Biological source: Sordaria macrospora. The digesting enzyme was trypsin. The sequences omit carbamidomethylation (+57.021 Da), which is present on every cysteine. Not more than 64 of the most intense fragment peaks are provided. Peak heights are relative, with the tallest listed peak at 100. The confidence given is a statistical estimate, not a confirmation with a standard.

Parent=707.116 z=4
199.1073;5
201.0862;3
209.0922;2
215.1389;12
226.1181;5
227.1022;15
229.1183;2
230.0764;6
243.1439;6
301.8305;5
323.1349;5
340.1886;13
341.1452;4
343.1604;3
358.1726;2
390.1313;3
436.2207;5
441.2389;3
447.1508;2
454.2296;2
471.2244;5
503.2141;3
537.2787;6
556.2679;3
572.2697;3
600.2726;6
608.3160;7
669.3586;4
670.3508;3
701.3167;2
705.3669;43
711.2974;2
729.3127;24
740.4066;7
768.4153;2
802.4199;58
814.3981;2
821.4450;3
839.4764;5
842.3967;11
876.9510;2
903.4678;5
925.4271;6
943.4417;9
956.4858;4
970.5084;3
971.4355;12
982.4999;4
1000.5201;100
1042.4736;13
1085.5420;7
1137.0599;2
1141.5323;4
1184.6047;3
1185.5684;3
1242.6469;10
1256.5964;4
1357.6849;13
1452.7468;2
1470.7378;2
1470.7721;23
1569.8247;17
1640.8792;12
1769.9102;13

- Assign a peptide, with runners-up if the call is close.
  LTPEIMEEIEAVLDNKPTPPATFNR (almost certain, 99%)

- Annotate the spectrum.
  int(TP) (199.1073); int(EA) (201.0862); int(PE-H2O) (209.0922); b2 (215.1389); int(PE) (227.1022); int(LD) (229.1183); int(DN) (230.0764); int(NK) (243.1439); int(PEI) (340.1886); int(LDN) (343.1604); int(DNK) (358.1726); int(MEE) (390.1313); b4 (441.2389); int(PEIM) (471.2244); int(EIME) (503.2141); y4 (537.2787); int(PEIME) (600.2726); y5 (608.3160); y12-H2O^2 (670.3508); y6 (705.3669); int(PEIMEE) (729.3127); y7 (802.4199); b7 (814.3981); y16-NH3^2 (876.9510); y8 (903.4678); b8-H2O (925.4271); b8 (943.4417); y9-H2O (982.4999); y9 (1000.5201); y21-NH3^2 (1184.6047); b10 (1185.5684); y11 (1242.6469); b11 (1256.5964); y12 (1357.6849); y13-H2O (1452.7468); y13 (1470.7721); y14 (1569.8247); y15 (1640.8792); y16 (1769.9102)

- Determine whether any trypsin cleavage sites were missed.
  Count: 0.

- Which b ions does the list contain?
  b2, b4, b7, b8, b10 and b11.

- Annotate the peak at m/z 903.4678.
  The m/z 903.4678 peak is y8, meaning the last 8 residues (TPPATFNR), charge 1+.

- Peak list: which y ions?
  y4, y5, y6, y7, y8, y9, y11, y12, y13, y14, y15 and y16.